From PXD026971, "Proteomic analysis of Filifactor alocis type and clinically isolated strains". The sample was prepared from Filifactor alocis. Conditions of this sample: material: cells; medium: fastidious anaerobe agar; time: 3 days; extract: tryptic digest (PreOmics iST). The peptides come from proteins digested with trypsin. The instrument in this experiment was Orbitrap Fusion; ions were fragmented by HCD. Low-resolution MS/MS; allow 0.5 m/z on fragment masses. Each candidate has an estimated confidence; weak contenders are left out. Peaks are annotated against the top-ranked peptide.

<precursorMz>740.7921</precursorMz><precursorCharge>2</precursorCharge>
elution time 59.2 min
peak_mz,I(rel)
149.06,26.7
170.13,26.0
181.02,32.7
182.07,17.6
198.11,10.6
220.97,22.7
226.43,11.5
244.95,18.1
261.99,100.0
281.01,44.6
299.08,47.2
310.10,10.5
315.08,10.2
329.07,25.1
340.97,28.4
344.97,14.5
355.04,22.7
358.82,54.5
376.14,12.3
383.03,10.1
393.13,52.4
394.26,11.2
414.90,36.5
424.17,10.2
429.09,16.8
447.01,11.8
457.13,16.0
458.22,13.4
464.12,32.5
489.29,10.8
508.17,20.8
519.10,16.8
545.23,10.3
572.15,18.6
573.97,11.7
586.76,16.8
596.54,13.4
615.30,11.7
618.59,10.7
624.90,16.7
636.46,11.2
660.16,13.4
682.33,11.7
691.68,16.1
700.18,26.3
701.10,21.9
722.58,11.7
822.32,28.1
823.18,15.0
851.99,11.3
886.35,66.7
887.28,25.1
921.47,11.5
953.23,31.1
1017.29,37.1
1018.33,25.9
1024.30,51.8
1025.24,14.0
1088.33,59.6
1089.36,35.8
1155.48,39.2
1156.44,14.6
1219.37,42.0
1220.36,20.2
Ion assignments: y2 at 310.10, y3 at 457.13, y4 at 572.15, y5 at 700.18, y6 at 886.35, y7 at 1017.29, y8 at 1088.33, y9 at 1219.37, b2 at 261.99, b3 at 393.13, b4 at 464.12, b8 at 1024.30, b2-NH3 at 244.95, b4-NH3 at 447.01, b3 isotope at 394.26, y6 isotope at 887.28, y7 isotope at 1018.33, b8 isotope at 1025.24, y8 isotope at 1089.36, y9 isotope at 1220.36
Possible identities:
1. NM(ox)MAMWQDM(ox)YK, probability 0.99
PTMs: oxidation on M2 and oxidation on M9 | Elemental formula: C62H93N15O19S4 | Theoretical neutral mass: 1479.5655 Da | Precursor error: +2.8 ppm | Bonds covered: 8 of 10 | From protein: Poly(3-hydroxyalkanoate) polymerase subunit PhaE (phaE, D6GU10)